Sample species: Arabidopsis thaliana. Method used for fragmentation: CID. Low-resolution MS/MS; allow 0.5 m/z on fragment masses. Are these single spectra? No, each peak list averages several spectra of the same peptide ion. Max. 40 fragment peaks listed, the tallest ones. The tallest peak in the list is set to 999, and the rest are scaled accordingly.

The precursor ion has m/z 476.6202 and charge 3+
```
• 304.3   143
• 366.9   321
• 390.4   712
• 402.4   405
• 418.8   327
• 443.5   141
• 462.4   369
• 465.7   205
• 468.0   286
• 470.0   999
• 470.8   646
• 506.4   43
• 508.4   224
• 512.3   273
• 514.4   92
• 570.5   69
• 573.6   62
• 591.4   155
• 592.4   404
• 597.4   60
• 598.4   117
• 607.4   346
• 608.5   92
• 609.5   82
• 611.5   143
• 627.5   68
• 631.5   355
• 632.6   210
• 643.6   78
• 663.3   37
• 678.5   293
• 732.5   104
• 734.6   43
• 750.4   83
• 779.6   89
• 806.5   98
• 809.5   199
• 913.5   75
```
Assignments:
mz,ion
592.4,y4
750.4,y6 +TG
508.4,b3 +(+144.10)-HII
607.4,b4 +V
304.3,b4++
678.5,b5 +A
779.6,b6 +T
418.8,b7++ +G
462.4,b8++ +S
732.5,y6-H2O
390.4,y2 or b6++
470.8,precursor-H2O+++
608.5,b4 isotope
Hits:
- (+144.10)-HIIVATGSDVK(+144.10) - near certain, 99%
Formula: C58[13C]6H110N16[15N]2O18 | Explained intensity: 45% | Bond coverage: 6 of 10 | Stretches of unproven order: H1-I3, D9-K11